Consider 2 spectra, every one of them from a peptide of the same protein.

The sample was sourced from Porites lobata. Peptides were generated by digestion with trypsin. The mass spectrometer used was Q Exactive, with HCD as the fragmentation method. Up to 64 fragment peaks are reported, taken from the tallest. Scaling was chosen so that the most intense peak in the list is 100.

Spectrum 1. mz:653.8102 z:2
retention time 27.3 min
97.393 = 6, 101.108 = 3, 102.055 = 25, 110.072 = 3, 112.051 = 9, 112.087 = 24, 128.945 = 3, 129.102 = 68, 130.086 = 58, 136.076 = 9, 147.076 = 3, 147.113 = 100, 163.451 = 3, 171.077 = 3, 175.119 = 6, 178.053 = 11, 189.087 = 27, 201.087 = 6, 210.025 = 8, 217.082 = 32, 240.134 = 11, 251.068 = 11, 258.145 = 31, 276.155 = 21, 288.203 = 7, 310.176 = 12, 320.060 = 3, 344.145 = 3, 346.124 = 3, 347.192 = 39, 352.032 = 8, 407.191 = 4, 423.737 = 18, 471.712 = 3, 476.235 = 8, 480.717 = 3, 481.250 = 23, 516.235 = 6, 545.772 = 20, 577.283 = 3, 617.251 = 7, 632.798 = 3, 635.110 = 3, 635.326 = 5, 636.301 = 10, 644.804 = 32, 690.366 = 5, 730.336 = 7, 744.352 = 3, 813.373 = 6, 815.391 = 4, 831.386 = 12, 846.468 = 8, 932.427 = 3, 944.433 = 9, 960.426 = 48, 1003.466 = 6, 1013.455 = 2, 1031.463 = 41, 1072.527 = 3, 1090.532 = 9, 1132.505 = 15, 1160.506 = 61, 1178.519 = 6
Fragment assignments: y1 +K (147.113); y2 +E (276.155); y3 +A (347.192); y4 +E (476.235); y5 +T (577.283); y6 +L (690.366); y7 +R (846.468); y7^2 (423.737); y8^2 +D (481.250); y9 +E (1090.532); y9^2 (545.772); b2 +SE (217.082); b3 +E (346.124); b5 +DR (617.251); b6 +L (730.336); b7 +T (831.386); b8 +E (960.426); b8^2 (480.717); b9 +A (1031.463); b9^2 (516.235); b10 +E (1160.506); y1-18 (129.102); y1-17 (130.086); y2-18 (258.145); y9-18 (1072.527); b7-18 (813.373); b7-18^2 (407.191); b8-18^2 (471.712); b9-18 (1013.455); a2 (189.087); a8 (932.427); a9 (1003.466); a10 (1132.505); prec-18^2 (644.804); int(EA) (201.087); imm. K (101.108); imm. E (102.055); imm. R-17 (112.087)
Proposed peptide: SEEDRLTEAEK
Certainty: 0.99

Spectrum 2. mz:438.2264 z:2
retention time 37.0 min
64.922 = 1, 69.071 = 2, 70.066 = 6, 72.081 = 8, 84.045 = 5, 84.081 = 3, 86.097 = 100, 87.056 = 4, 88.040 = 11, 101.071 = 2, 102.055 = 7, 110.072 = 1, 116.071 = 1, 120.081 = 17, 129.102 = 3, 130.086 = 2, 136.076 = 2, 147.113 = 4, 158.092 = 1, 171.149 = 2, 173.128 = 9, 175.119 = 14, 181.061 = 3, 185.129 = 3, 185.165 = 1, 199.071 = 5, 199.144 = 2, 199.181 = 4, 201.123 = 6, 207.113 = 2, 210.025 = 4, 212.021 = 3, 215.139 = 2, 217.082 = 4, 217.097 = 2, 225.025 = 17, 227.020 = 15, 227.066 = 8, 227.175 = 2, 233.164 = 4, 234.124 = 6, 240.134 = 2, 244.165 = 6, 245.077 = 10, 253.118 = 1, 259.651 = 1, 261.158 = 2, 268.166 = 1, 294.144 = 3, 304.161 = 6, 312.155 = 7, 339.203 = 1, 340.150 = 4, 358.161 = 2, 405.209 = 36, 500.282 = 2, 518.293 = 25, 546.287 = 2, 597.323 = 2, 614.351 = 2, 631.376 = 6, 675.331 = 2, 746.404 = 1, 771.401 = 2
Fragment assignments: y1 +R (175.119); y2 +E (304.161); y3 +T (405.209); y4 +L (518.293); y4^2 (259.651); y5 +I (631.376); y6 +D (746.404); b2 +ED (245.077); b3 +I (358.161); y1-17 (158.092); y4-18 (500.282); y5-17 (614.351); b2-18 (227.066); b3-18 (340.150); a1 (102.055); a2 (217.082); int(IL-28) (199.181); int(LT) (215.139); int(IL) (227.175); imm. E-18 (84.045); imm. L/I (86.097); imm. D (88.040)
Proposed peptide: EDILTER
Certainty: 0.99

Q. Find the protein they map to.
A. FERM domain-containing protein (PLOB_00032309, A0ABN8NYM4).

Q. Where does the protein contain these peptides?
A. EDILTER (108-114), SEEDRLTEAEK (540-550).

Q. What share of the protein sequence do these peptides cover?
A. 3% coverage, from 18 of 611 residues.